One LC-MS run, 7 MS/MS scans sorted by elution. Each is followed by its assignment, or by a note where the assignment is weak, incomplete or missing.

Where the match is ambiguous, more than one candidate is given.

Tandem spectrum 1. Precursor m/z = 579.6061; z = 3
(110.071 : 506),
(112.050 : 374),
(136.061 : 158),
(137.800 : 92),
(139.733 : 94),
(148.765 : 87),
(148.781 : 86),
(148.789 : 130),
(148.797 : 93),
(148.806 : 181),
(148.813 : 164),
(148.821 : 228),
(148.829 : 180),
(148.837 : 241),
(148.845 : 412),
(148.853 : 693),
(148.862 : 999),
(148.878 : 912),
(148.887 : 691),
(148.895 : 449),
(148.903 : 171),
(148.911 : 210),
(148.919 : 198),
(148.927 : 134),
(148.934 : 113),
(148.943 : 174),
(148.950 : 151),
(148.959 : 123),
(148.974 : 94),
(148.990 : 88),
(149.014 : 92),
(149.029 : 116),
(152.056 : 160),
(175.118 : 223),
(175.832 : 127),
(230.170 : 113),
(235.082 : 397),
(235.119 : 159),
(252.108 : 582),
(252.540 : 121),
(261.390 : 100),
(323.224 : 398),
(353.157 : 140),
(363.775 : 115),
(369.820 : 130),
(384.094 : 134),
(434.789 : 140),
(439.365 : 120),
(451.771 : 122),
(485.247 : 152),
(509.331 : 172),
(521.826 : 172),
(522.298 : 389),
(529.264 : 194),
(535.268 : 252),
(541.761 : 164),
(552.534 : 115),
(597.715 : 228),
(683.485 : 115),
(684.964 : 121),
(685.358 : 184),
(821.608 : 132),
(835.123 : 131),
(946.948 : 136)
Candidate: unknown

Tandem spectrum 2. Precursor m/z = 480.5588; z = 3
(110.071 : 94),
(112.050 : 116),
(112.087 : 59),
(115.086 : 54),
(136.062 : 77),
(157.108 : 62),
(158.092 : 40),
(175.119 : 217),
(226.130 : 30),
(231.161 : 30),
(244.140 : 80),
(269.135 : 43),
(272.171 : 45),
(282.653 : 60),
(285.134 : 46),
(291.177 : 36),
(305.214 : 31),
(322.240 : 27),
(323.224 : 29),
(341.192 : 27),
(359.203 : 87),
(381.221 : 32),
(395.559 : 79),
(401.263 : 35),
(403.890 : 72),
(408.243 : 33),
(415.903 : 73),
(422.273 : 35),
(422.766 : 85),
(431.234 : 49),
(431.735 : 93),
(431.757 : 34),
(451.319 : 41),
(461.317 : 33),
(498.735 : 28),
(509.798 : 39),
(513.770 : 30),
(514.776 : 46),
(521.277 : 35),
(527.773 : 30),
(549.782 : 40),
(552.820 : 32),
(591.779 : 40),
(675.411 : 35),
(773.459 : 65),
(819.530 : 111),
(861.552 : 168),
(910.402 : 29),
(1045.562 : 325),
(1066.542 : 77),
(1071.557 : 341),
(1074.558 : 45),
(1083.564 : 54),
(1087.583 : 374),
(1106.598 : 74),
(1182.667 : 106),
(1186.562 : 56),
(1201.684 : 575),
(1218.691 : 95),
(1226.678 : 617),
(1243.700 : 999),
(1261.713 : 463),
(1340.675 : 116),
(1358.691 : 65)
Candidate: (+304.21)-RHY(+79.97)TRS(+79.97)R - outside chance, 20%; (+304.21)-RHYT(+79.97)RS(+79.97)R - outside chance, 15%
Explained peaks (best match): 110.07 immonium H; 112.09 immonium R-NH3; 157.11 y1-H2O; 158.09 y1-NH3; 175.12 y1; 231.16 b1++; 244.14 y2-H3PO4; 291.18 b2-NH3++; 305.21 tag ion; 461.32 b1; 549.78 b5++

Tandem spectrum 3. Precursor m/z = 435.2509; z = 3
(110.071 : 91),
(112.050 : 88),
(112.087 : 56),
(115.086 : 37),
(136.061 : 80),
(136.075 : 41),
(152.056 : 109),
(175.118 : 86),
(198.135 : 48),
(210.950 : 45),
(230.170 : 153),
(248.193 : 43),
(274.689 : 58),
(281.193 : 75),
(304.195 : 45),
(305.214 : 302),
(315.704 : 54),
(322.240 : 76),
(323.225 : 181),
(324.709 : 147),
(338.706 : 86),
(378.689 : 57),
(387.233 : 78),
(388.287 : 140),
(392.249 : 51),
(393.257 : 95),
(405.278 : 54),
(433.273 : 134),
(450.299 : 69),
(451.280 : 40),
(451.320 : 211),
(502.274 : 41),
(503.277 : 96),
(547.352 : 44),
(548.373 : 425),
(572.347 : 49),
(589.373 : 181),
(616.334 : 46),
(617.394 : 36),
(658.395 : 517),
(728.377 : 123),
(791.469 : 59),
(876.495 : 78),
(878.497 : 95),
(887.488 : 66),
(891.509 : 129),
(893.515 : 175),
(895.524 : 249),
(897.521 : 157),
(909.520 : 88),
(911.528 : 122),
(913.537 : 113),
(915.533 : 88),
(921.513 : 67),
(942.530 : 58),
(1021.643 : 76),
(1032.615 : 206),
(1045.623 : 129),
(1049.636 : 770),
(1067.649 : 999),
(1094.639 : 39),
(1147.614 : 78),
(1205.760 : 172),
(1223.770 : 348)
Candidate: unassigned

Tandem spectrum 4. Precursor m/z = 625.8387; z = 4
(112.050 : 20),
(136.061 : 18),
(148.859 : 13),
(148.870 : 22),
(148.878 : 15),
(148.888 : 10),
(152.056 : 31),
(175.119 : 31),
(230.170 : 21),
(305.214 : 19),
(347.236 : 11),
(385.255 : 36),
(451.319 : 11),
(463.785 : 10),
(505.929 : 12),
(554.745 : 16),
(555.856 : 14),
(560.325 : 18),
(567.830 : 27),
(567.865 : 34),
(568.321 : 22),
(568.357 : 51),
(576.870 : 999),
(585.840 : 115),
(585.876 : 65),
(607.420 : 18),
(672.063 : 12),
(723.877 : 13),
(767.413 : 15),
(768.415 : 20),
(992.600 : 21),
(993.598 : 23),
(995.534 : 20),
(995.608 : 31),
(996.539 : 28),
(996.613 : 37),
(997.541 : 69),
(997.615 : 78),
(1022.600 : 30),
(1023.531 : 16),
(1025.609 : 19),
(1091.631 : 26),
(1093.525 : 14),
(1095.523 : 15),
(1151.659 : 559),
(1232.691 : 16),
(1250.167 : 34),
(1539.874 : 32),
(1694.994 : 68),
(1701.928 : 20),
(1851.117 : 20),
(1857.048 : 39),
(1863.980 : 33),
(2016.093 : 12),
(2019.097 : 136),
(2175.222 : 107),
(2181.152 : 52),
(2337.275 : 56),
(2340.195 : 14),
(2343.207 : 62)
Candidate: no confident match

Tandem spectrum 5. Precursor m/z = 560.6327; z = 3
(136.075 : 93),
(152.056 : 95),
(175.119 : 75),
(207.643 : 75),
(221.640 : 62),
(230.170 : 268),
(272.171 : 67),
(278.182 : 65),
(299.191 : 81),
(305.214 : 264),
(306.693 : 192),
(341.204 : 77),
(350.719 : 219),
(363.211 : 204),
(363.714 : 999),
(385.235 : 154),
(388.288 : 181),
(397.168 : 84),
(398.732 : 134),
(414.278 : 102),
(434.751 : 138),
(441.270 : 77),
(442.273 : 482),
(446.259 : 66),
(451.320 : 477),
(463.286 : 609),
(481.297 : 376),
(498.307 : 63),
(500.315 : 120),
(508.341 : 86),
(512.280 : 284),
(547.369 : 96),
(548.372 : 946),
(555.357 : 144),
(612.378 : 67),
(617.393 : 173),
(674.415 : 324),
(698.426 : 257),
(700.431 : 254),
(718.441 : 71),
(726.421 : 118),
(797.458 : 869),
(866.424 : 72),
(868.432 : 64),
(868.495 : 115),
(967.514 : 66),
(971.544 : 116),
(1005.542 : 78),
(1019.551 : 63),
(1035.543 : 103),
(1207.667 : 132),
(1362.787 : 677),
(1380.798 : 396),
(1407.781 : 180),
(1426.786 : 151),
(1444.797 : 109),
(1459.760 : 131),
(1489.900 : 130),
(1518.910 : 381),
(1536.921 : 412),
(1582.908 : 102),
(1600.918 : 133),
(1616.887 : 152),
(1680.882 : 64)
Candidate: no reliable match

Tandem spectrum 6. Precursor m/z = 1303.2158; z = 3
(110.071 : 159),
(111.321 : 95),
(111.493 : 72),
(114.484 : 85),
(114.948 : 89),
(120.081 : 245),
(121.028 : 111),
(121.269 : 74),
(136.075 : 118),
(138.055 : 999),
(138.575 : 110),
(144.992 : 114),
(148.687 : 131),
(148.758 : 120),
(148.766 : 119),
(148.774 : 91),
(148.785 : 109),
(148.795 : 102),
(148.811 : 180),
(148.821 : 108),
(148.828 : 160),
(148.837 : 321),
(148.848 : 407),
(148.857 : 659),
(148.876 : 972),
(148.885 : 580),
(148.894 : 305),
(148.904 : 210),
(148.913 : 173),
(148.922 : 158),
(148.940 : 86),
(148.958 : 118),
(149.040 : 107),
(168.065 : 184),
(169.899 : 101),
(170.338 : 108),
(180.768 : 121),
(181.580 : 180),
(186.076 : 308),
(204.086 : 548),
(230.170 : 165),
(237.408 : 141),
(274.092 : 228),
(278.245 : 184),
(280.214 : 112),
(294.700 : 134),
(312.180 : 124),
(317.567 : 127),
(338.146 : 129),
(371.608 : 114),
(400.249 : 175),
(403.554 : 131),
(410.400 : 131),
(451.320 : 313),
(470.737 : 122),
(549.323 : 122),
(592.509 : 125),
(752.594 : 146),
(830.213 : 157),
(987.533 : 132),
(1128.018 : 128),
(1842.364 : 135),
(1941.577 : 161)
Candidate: unknown

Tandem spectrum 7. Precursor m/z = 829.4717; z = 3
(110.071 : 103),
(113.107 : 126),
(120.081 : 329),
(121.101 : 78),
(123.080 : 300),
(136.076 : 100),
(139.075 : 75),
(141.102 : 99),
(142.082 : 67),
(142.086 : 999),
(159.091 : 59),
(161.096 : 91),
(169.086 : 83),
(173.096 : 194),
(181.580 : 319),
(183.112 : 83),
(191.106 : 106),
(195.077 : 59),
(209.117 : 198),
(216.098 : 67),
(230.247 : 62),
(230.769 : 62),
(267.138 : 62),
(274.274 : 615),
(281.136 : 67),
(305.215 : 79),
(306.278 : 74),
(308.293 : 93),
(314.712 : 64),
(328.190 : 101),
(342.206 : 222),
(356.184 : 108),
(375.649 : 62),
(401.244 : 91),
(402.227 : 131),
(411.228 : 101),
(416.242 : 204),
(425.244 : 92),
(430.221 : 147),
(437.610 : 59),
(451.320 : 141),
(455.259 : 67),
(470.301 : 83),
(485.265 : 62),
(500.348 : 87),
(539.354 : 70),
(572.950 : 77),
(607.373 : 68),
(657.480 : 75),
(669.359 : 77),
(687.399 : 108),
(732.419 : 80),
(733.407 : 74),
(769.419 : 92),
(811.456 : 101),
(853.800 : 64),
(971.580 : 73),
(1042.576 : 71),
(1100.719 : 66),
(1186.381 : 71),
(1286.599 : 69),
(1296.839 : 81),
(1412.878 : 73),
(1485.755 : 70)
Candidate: unknown

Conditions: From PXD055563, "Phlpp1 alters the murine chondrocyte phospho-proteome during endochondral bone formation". Taxon: Mus musculus. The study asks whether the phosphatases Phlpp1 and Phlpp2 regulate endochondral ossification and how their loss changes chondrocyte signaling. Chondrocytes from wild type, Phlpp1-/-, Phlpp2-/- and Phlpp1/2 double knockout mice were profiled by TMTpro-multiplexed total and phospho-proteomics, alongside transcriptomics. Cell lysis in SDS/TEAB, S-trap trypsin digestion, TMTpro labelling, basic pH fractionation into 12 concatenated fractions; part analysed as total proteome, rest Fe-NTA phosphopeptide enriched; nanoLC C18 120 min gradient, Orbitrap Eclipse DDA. Sample details: material: chondrocytes; extract: phosphopeptide enriched (Fe-NTA); fraction: 02. enzyme=trypsin.